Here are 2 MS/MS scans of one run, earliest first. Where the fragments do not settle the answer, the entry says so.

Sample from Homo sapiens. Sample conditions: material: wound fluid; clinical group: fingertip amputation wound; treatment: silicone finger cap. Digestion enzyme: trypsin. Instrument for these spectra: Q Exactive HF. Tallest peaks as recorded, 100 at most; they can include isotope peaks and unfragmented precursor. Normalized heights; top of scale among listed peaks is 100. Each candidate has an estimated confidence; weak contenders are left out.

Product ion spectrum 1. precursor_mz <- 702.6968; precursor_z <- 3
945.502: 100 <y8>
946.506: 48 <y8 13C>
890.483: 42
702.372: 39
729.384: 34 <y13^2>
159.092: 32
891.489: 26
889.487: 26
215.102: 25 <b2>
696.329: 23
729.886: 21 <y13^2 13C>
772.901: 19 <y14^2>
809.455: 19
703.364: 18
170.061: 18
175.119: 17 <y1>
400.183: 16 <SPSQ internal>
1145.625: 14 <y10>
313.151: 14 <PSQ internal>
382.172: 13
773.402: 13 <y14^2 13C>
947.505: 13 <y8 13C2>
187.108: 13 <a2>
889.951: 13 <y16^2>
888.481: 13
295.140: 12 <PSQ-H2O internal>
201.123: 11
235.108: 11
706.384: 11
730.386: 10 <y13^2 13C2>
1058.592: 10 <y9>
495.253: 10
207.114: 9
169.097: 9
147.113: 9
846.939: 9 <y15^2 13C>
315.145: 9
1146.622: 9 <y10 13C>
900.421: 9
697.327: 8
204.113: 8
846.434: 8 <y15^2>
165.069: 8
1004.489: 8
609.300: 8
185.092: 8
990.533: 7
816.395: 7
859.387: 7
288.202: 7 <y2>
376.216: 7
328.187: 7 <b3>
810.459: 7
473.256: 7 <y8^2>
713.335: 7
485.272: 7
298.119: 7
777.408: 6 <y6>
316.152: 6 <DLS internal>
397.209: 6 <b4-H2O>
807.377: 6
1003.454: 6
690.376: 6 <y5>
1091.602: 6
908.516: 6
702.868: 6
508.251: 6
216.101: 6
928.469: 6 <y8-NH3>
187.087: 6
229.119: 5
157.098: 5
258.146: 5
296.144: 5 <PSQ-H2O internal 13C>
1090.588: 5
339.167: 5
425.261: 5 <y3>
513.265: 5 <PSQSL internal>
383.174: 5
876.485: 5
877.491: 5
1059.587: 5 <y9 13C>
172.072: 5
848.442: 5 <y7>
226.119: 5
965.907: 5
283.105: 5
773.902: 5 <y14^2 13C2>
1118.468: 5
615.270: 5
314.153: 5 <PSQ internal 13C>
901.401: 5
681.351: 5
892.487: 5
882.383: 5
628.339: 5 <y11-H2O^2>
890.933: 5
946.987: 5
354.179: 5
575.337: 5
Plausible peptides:
- VDLSFSPSQSLPASH[Carbamidomethyl]AHLR | 0.70
Measured neutral mass: 2105.069 Da

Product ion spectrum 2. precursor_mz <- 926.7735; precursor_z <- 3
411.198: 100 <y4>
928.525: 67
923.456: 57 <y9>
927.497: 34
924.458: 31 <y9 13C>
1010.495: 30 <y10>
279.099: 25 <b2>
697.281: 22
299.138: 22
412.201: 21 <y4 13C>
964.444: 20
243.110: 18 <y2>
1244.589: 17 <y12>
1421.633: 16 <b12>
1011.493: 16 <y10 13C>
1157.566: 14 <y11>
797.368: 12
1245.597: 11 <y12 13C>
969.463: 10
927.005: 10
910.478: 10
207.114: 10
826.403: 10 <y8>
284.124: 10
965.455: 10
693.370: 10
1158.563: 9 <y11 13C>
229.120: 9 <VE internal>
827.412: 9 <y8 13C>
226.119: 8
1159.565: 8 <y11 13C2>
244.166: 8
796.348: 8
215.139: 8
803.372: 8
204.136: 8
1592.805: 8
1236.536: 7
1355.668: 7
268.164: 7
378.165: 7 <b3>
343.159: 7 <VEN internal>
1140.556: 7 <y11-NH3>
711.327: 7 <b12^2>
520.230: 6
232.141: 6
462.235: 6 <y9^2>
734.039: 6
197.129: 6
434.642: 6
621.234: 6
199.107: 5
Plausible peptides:
- YDVENC[Carbamidomethyl]LANKVDLSFSPSQSLPASH | 0.90
Formula: C120H184N32O42S
Monoisotopic mass: 2777.2967 Da
Mass error: +0.7 ppm
Measured neutral mass: 2777.299 Da
Stretches of unproven order: Y1-D2, E4-D12, S18-L21, P22-A23, S24-H25